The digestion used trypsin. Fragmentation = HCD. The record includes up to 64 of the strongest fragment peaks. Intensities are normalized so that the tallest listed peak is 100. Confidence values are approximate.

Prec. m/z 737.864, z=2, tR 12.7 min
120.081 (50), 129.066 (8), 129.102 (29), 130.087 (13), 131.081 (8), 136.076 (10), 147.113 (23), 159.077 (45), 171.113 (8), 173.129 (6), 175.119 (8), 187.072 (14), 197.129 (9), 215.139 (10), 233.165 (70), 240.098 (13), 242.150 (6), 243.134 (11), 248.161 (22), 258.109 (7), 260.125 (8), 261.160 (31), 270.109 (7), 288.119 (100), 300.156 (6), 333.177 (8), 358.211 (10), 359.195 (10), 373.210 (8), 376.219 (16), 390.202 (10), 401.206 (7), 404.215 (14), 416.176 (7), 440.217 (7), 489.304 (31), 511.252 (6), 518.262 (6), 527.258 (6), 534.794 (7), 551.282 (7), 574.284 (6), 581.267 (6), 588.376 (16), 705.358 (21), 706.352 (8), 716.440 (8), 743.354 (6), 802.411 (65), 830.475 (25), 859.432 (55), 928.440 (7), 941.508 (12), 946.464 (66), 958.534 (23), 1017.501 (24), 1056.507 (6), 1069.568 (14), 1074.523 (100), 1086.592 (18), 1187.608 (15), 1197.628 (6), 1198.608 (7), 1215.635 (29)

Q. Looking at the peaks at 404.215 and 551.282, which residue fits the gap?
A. Here the gap is 147.067, a match for phenylalanine (F) with its residue mass of 147.068.

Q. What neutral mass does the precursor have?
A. 1473.713 Da, which is the difference m/z − 1.00728 multiplied by 2.

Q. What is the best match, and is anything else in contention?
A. TGEIGASGPPGFAGEK
P(correct): 99%
Lower-ranked matches: none

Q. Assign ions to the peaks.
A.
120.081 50 F immonium
129.066 8 internal GA
129.102 29 y1-H2O+
130.087 13 y1-NH3+
131.081 8 a2+
136.076 10 none
147.113 23 y1+
159.077 45 b2+
171.113 8 internal IG
173.129 6 none
175.119 8 none
187.072 14 internal GE
197.129 9 none
215.139 10 internal EI-CO
233.165 70 none
240.098 13 internal AGE-H2O
242.150 6 internal IGA
243.134 11 internal EI
248.161 22 none
258.109 7 internal AGE
260.125 8 a3+
261.160 31 none
270.109 7 b3-H2O+
288.119 100 b3+
300.156 6 internal GEI
333.177 8 y3+
358.211 10 none
359.195 10 none
373.210 8 a4+
376.219 16 none
390.202 10 none
401.206 7 b4+
404.215 14 y4+
416.176 7 none
440.217 7 b5-H2O+
489.304 31 none
511.252 6 b6-H2O+
518.262 6 none
527.258 6 none
534.794 7 none
551.282 7 y5+
574.284 6 none
581.267 6 none
588.376 16 none
705.358 21 y7+
706.352 8 none
716.440 8 none
743.354 6 none
802.411 65 y8+
830.475 25 none
859.432 55 y9+
928.440 7 none
941.508 12 none
946.464 66 y10+
958.534 23 none
1017.501 24 y11+
1056.507 6 y12-H2O+
1069.568 14 none
1074.523 100 y12+
1086.592 18 none
1187.608 15 y13+
1197.628 6 none
1198.608 7 none
1215.635 29 none
Probable second peptide in the scan: FLEQQNQVLQTK, 2+, precursor 738.40. Ions: y2+ 248.161, b2+ 261.160, y3+ 376.219, b3+ 390.202, y4+ 489.304, b4+ 518.262, y5+ 588.376, y7+ 830.475, y8+ 958.534, y9+ 1086.592, y10+ 1215.635